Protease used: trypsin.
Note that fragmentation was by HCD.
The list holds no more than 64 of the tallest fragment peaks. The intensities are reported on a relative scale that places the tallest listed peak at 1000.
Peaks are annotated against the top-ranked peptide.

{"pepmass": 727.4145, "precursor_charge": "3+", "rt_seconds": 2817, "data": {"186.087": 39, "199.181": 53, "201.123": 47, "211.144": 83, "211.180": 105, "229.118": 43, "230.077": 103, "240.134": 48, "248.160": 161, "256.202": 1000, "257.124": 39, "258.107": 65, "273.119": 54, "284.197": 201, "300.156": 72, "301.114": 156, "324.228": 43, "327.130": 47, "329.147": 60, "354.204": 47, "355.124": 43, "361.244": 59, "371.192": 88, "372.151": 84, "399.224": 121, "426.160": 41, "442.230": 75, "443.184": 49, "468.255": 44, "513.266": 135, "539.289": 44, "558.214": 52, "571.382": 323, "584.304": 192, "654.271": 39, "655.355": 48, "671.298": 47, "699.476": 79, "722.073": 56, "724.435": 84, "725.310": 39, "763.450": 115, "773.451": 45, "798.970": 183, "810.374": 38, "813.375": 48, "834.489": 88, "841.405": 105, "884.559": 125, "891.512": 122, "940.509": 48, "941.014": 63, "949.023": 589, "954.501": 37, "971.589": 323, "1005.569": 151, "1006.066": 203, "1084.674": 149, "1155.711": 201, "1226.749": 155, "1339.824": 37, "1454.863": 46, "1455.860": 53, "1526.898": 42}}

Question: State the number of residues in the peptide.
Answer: The peptide has 21 residues.

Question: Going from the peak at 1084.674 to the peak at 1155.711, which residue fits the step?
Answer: The step is 71.037; alanine (A) has residue mass 71.037 and matches it.

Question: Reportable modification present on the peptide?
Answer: Yes. Reportable: carbamidomethylation on the N-terminus.

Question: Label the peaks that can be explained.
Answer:
a2	256.20
y19(2+)	949.02
y5	571.38
y9	971.59
y20(2+) isotope	1006.07
b2	284.20
y11	1155.71
b5	584.30
y16(2+)	798.97
y2	248.16
internal-DNA	301.11
y12	1226.75
y20(2+)	1005.57
y10	1084.67
b4	513.27
y8	884.56
y18(2+)	891.51
b3	399.22
y15(2+)	763.45
b8	841.41
internal-DN	230.08
internal-AADL	371.19
y17(2+)	834.49
internal-DNAA	372.15
internal-PL	211.14
y6	699.48
internal-ADL	300.16
internal-AAD	258.11
y19-NH3(2+) isotope	941.01
internal-AAAD	329.15
y3	361.24
internal-SGQ	273.12
y14 isotope	1455.86
y19-NH3(2+)	940.51
internal-IS	201.12
y14	1454.86
internal-LD	229.12
internal-PLI	324.23
internal-NAA	257.12
internal-NA	186.09
y13	1339.82

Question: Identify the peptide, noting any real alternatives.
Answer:
  (+57.02)-LLDNAAADLAAISGQKPLITK (confidence 85%)

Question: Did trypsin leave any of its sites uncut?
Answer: None were missed.

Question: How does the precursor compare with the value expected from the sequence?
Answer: The mass error is +0.2 ppm, as the calculated m/z is 727.4144.